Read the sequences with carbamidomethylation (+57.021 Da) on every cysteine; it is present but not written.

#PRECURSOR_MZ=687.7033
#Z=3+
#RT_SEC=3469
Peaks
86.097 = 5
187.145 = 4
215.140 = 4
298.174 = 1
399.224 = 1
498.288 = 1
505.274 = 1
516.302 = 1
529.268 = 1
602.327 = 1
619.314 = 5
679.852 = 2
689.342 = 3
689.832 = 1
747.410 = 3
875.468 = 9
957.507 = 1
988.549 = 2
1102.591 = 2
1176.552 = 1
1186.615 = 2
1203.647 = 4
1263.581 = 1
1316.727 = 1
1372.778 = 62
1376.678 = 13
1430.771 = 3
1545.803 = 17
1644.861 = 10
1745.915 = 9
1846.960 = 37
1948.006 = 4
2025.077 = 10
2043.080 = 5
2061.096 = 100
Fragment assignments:
mz,ion
505.27,y5
619.31,y6 +N
747.41,y7 +K
875.47,y8 +Q
988.55,y9 +I
1102.59,y10 +N
1203.65,y11 +T
602.33,y11 2+
1316.73,y12 +L
1430.77,y13 +N
1545.80,y14 +D
1644.86,y15 +V
1745.92,y16 +T
1846.96,y17 +T
1948.01,y18 +T
215.14,b2 +LT
516.30,b5 +TTV
1186.62,b11
298.17,b3-H2O
399.22,b4-H2O
498.29,b5-H2O
187.15,a2
2061.10,parent
86.10,immonium L/I
Plausible peptides:
1) LTTTVDNLTNIQKNSTAAR (99%)
PTMs: none | Formula: C85H149N27O32 | Monoisotopic mass: 2060.0862 Da | Precursor error: +0.9 ppm | Share of listed intensity explained: 69% | Backbone bonds with an ion: 14 of 18 | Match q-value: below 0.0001 | Source protein: Flagellin (fliC, A0A5E6Q6T3) | Position in protein: 412-430 | Organism: Pseudomonas fluorescens | Order taken from the database: S15-R19

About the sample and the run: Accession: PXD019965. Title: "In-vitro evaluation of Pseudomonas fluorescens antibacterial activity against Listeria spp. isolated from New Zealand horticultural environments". Biological source: Pseudomonas fluorescens. Pseudomonas fluorescens isolates from an apple packhouse that inhibit Listeria on solid media were profiled by whole-cell lysate proteomics to compare secretion system proteins, especially the type VI secretion system, among strains. Four strains were analysed. Recorded for this sample: material: cells; medium: BHI broth; time: 24 h growth; extract: whole-cell lysate, tryptic digest. The protease used was trypsin. The measurements were made on TripleTOF 6600.